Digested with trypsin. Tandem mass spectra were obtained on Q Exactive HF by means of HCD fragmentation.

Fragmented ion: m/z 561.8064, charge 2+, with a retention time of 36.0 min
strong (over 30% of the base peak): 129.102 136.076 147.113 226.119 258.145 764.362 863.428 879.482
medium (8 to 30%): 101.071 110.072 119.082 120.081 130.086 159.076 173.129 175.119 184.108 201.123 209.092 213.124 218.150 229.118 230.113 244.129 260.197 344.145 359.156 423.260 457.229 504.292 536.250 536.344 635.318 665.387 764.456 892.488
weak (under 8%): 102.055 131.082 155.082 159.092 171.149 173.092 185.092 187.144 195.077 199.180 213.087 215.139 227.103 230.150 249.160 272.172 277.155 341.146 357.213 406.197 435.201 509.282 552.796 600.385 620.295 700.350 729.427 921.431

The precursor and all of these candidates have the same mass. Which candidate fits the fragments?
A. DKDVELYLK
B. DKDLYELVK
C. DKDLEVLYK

Best fit: A
Matched b and y ions stand at 11 for A, 6 for B and 8 for C.

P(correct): 99%
Interpreted peaks: 129.102: y1-18 | 879.482: y7 | 147.113: y1 | 136.076: imm Y | 226.119: b2-18 | 130.086: y1-17 | 260.197: y2 | 764.456: y6 | 359.156: b3 | 244.129: b2 | 665.387: y5 | 457.229: internal DVEL | 423.260: y3 | 504.292: y8^2+ | 344.145: internal DVE | 536.344: y4 | 552.796: precursor-18^2+ | 341.146: b3-18 | 700.350: b6 | 102.055: imm E | 227.103: b2-17 | 406.197: internal ELY
Further peaks fit a co-eluting peptide: TGVVEVTMER, charge 2, m/z 560.79; its peaks: 159.076: b2 | 175.119: y1 | 258.145: b3 | 357.213: b4 | 435.201: y3 | 536.250: y4 | 635.318: y5 | 764.362: y6 | 863.428: y7